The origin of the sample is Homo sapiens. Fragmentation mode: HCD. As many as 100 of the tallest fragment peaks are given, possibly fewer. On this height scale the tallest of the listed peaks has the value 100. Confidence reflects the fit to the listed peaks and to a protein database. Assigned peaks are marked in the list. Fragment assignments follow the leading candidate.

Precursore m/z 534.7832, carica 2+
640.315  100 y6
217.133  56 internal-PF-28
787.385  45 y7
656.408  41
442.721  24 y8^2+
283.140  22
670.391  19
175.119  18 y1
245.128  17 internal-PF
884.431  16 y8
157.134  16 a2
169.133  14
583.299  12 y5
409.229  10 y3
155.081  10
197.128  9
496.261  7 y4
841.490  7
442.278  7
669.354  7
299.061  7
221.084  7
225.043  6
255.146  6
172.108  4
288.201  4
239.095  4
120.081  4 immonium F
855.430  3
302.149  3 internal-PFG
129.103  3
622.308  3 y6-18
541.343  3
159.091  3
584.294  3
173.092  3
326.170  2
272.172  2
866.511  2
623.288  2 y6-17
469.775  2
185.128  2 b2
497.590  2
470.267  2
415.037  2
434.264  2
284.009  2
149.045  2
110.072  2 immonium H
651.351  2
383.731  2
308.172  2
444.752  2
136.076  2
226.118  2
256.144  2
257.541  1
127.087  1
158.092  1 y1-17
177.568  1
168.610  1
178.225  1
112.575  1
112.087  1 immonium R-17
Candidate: ALPFGSSPHR (almost certain, 98%)
Mods: none; Molecular formula: C48H73N15O13; Calculated monoisotopic mass: 1067.5512 Da; Explained intensity: 60%; Bonds covered: 7 of 9; Source protein: Osteopetrosis-associated transmembrane protein 1 (OSTM1, Q86WC4)